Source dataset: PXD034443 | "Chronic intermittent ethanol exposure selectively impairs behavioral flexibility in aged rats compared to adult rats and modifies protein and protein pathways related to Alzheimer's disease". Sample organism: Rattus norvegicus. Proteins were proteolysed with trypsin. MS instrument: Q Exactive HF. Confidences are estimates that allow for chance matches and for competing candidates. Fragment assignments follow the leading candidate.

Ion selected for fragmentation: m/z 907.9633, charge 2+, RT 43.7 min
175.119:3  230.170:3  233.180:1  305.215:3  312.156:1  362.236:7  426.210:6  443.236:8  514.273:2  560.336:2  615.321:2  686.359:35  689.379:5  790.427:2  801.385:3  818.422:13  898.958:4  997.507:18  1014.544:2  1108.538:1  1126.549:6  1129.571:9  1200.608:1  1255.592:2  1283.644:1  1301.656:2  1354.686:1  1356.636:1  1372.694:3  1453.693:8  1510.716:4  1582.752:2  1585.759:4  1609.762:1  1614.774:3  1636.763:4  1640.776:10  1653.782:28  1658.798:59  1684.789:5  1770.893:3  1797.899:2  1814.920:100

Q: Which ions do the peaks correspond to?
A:
y1 175.119
y4 443.236
y5 514.273
y6 615.321
y7 686.359
y8 801.385
y10 997.507
y11 1126.549
y12 1255.592
y13 1356.636
y14 1453.693
b1 362.236
b3 560.336
b4 689.379
b5 818.422
b7 1014.544
b8 1129.571
b9 1200.608
b10 1301.656
b11 1372.694
y4-NH3 426.210
y11-H2O 1108.538
b10-H2O 1283.644
b11-H2O 1354.686
a5 790.427
precursor-H2O^2 898.958
precursor 1814.920
int PVD 312.156
cleaved tag 305.215

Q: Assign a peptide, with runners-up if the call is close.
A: (+304.21)-GPTEEPVDATAPGNR
Chance of being right: 99%
Close rivals: none found

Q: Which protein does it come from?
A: Succinate dehydrogenase assembly factor 1, mitochondrial (Sdhaf1, B0K036), residues 80 to 94.

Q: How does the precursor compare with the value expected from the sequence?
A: By calculation the m/z is 907.9638, which means an error of -0.6 ppm.

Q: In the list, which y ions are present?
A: y1, y4, y5, y6, y7, y8, y10, y11, y12, y13 and y14.